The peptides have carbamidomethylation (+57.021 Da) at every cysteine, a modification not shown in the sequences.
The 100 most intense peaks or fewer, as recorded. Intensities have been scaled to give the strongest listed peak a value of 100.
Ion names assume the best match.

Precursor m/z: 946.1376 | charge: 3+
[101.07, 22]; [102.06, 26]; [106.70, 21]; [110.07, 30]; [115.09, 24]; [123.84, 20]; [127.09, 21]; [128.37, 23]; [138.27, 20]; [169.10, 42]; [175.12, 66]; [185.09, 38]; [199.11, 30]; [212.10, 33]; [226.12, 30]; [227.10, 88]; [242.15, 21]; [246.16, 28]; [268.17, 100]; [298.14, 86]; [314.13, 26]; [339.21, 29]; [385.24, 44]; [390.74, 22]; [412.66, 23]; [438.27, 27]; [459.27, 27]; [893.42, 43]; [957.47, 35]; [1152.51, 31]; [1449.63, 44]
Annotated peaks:
| m/z | ion |
|---|---|
| 175.12 | y1 |
| 246.16 | y2 |
| 459.27 | y4 |
| 893.42 | y8 |
| 1152.51 | y10 |
| 1449.63 | y13 |
| 385.24 | b4 |
| 268.17 | b3-18 |
| 438.27 | b5-18 |
| 298.14 | int(PEA) |
| 314.13 | int(SPE) |
| 101.07 | imm. Q |
| 102.06 | imm. E |
Putative IDs: {"ATLVALQTFGNALSPEAMQSAM[+15.9949]ENVAR": 0.90}
Modifications: oxidation on M22
Formula: C120H198N34O41S2
Theoretical neutral mass: 2835.3895 Da
Matched intensity: 51%
Bond coverage: 7 of 26
Source protein: Hypothetical membrane associated protein (H16_A0141, Q0KFC8)
Residues: 78-104
Observed mass: 2835.391 Da
Stretches of unproven order: A1-V4, A5-S14, P15-A17, M18-Q19, S20-E23, N24-V25

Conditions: Taxonomy: Cupriavidus necator H16. Recorded for this sample: strain: Re2058/pCB113 (derived from H16); material: promoter pull-down eluate from crude protein extract; medium: mineral salts medium with canola oil and urea; treatment: promoter DNA pull-down. The protease here was trypsin. Instrument | Q Exactive HF. These are deconvoluted peaks, so an ion of higher charge, the precursor included, can appear at its 1+ m/z.